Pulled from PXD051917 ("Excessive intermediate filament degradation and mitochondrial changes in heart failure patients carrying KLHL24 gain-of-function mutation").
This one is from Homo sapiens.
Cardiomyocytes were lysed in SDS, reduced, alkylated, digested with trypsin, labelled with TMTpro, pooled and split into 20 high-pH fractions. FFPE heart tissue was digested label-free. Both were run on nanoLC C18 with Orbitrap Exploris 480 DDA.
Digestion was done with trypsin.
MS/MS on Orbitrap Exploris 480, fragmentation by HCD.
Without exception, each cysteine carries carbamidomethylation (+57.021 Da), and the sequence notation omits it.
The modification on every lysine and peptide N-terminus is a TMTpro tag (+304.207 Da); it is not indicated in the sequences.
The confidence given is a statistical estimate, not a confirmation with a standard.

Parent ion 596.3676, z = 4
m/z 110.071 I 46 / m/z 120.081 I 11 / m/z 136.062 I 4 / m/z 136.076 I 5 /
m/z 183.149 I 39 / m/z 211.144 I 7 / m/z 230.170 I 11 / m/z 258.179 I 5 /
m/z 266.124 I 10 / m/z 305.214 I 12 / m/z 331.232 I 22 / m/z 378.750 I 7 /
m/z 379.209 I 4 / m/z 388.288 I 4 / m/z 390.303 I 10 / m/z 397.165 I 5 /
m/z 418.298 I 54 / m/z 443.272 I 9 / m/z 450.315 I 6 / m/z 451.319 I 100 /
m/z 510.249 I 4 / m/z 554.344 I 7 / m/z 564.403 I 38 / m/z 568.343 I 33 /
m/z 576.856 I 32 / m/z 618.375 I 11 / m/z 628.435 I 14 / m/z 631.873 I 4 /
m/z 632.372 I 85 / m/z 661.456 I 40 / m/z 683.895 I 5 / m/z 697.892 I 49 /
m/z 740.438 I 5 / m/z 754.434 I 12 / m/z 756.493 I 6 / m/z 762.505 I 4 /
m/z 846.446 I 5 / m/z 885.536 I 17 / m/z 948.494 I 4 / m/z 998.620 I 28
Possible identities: {"IPLQELHQMILTPIK": "99%"}
Mods: only the fixed ones
Backbone bonds with an ion: 13 of 14
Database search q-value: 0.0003
Protein's organism: Homo sapiens
Ions assigned: 451.319 is y1 | 632.372 is b8++ | 418.298 is b1 | 697.892 is b9++ | 110.071 is immonium H | 661.456 is y3 | 183.149 is internal PL-CO | 564.403 is y2 | 568.343 is b7++ | 998.620 is b6 | 331.232 is y3++ | 885.536 is b5 | 628.435 is b3 | 754.434 is b10++ | 305.214 is whole tag | 266.124 is internal HQ | 390.303 is a1 | 211.144 is internal PL | 756.493 is b4 | 397.165 is internal HQM | 762.505 is y4 | 379.209 is internal LHQ | 510.249 is internal LHQM